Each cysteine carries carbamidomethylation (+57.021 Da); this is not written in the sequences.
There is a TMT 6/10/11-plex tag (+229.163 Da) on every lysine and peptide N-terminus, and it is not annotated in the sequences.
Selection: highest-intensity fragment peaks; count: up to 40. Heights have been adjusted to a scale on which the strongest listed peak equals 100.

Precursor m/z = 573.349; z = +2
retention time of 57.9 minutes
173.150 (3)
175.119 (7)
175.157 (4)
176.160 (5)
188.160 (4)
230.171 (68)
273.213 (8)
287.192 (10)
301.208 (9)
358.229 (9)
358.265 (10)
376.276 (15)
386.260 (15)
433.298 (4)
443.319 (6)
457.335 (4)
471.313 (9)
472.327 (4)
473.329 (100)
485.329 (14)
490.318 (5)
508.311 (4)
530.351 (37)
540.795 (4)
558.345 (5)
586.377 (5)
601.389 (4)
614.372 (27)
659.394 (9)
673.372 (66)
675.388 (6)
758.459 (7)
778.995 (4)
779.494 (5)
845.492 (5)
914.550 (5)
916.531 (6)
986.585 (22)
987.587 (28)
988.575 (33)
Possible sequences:
#1 AGLSDPK [confident]
Mods: only the fixed ones
Chemical formula: C45[13C]8H90N10[15N]2O15
Backbone bonds with an ion: 6 of 6
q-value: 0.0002
Precursor neutral mass: 1144.683 Da
Matched peaks:
473.329: y(2)
230.171: cleaved tag
673.372: b(5)
376.276: y(1)
358.265: y(1)-18
301.208: b(1)
471.313: b(3)
358.229: b(2)
273.213: a(1)
443.319: a(3)
675.388: y(4)
558.345: b(4)
845.492: y(6)
Apparently also in the isolation window: GVVEPGK/2 at m/z 572.36, with b(2) 386.260, y(2) 433.298, b(3) 485.329, y(3) 530.351, b(4) 614.372, y(4) 659.394, y(5) 758.459

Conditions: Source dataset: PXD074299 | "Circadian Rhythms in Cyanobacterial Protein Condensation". Sample species: Synechococcus elongatus PCC 7942 = FACHB-805. Sample conditions: strain: PCC 7942; time: dusk; extract: insoluble pellet fraction. Protein digestion was performed with trypsin. The fragmentation method was HCD, and the measurements were made on Orbitrap Fusion Lumos.